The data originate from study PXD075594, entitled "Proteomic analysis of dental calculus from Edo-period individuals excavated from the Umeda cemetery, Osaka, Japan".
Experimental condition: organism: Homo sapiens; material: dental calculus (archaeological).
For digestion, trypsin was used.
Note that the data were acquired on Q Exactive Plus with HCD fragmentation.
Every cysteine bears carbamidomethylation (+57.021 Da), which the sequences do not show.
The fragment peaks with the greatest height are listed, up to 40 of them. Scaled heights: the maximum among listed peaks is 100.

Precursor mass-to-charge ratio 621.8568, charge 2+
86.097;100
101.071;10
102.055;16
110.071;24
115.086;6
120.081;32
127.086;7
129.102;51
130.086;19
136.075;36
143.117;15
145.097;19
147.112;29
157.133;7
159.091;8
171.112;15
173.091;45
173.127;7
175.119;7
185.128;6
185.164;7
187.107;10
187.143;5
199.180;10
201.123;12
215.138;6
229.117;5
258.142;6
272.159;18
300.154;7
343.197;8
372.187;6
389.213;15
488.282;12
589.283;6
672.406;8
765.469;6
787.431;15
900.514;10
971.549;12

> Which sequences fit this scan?
TAVALDAIVNQK
Est. probability: 99%

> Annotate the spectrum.
  147.112 y1+
  389.213 y3+
  488.282 y4+
  672.406 y6+
  787.431 y7+
  900.514 y8+
  971.549 y9+
  173.091 b2+
  272.159 b3+
  343.197 b4+
  129.102 y1-H2O+
  130.086 y1-NH3+
  258.142 y2-NH3+
  372.187 y3-NH3+
  145.097 a2+
  143.117 int. AV-CO
  157.133 int. AL-CO
  171.112 int. AV
  185.128 int. AL
  201.123 int. LD-CO
  229.117 int. LD
  300.154 int. ALD
  86.097 immonium L/I
  101.071 immonium Q

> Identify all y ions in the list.
y1, y3, y4, y6, y7, y8 and y9.

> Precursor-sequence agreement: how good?
From the calculated m/z, 621.8563, an error of +0.9 ppm follows.